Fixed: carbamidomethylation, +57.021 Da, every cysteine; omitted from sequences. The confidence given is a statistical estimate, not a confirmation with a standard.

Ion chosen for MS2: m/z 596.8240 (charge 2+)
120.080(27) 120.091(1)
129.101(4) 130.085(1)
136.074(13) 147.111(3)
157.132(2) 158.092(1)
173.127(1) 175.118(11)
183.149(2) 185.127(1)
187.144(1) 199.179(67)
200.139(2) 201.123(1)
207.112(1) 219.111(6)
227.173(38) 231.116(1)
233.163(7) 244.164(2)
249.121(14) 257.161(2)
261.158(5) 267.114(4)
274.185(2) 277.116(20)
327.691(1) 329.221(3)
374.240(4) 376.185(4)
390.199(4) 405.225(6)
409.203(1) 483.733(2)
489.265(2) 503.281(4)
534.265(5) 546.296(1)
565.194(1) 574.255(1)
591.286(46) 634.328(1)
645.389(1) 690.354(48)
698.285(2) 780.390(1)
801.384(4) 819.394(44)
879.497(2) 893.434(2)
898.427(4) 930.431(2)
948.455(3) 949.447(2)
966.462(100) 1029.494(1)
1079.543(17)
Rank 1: ILFEVGEMVR (prob. 99%)
Modifications: none | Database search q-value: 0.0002 | Measured neutral mass: 1191.633 Da | Order not fixed by the main ion series: none
Fragment matches: 175.118 (y1+), 274.185 (y2+), 405.225 (y3+), 534.265 (y4+), 591.286 (y5+), 690.354 (y6+), 819.394 (y7+), 966.462 (y8+), 483.733 (y8++), 1079.543 (y9+), 227.173 (b2+), 374.240 (b3+), 503.281 (b4+), 158.092 (y1-NH3+), 257.161 (y2-NH3+), 574.255 (y5-NH3+), 801.384 (y7-H2O+), 948.455 (y8-H2O+), 199.179 (a2+), 231.116 (int. MV), 233.163 (int. LF-CO), 249.121 (int. FE-CO), 261.158 (int. LF), 277.116 (int. FE), 376.185 (int. FEV), 390.199 (int. LFE), 489.265 (int. LFEV), 120.080 (imm F)

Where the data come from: The peptides come from proteins digested with trypsin. MS/MS on Orbitrap Exploris 480, fragmentation by HCD.